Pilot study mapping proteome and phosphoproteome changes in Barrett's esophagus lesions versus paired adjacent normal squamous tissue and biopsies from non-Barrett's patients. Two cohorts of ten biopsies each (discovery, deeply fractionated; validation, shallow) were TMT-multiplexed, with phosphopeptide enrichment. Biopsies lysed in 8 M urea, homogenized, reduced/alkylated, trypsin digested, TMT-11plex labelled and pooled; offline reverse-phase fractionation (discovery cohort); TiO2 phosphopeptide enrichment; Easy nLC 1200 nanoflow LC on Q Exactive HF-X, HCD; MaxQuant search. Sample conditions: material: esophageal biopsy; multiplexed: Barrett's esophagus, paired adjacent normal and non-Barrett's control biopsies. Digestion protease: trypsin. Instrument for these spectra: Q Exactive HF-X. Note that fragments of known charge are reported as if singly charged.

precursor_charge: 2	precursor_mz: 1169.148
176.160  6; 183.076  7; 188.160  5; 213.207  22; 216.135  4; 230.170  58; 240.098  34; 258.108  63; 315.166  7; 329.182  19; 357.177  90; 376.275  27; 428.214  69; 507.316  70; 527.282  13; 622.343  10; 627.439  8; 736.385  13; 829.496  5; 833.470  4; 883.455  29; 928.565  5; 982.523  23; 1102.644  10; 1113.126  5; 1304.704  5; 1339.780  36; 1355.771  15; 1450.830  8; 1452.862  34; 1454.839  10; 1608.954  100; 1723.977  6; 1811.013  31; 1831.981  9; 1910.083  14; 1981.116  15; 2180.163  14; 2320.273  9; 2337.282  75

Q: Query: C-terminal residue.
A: It is lysine (K).

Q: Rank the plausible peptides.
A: (ac)-ASGVAVSDGVIK(tmt)VFNDMK(tmt)
Assignment confidence: 99%
Alternatives: none in contention

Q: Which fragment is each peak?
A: y10 = 1608.954 | b4 = 357.177 | parent = 2337.282 | y2 = 507.316 | b5 = 428.214 | b3 = 258.108 | tag ion = 230.170 | y7 = 1339.780 | y8 = 1452.862 | b3-H2O = 240.098 | y12 = 1811.013 | y5 = 883.455 | y1 = 376.275 | y6 = 982.523 | a4 = 329.182 | b12 = 1355.771 | y14 = 1981.116 | y13 = 1910.083 | y4 = 736.385 | b6 = 527.282 | y3 = 622.343 | b13 = 1454.839 | internal GVIK(tmt) = 627.439 | b2-H2O = 183.076 | internal SGVA = 315.166 | y11 = 1723.977

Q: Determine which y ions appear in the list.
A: y1, y2, y3, y4, y5, y6, y7, y8, y10, y11, y12, y13 and y14.

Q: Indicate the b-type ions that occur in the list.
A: b3, b4, b5, b6, b12 and b13.

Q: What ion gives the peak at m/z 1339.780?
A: m/z 1339.780 corresponds to y7, i.e. the last 7 residues (KVFNDMK), charge 1+.